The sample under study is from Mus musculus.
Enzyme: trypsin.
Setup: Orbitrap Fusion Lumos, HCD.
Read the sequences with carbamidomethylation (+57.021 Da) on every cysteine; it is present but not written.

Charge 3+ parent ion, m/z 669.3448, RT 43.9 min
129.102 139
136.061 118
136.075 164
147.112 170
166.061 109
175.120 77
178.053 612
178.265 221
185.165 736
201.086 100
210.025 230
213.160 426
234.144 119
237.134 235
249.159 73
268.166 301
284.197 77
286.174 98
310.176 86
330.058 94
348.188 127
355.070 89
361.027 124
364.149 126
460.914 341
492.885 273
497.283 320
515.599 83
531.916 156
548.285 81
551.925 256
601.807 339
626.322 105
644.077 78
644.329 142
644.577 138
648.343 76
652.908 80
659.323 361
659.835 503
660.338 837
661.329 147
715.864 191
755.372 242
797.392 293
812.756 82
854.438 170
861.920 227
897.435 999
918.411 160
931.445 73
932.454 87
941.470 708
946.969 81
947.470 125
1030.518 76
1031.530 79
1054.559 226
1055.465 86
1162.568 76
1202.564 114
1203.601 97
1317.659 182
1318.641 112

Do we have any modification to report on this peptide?
Yes, as follows: deamidation on N7.

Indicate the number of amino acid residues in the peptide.
Peptide length = 18 residues.

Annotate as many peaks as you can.
y16++ 897.44, a2 185.17, b2 213.16, y12++ 659.32, y11++ 601.81, y14++ 797.39, y15++ 861.92, y13++ 715.86, y1 147.11, imm Y 136.08, y1-H2O 129.10, y3 348.19, internal AEY 364.15, y17++ isotope 947.47, y2 234.14, y17++ 946.97, b10 1031.53, b3 284.20

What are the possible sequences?
IVAEYLN[Deamidated]GAVREENVNSK [90%] / IVAEYLNGAVREEN[Deamidated]VNSK [5%]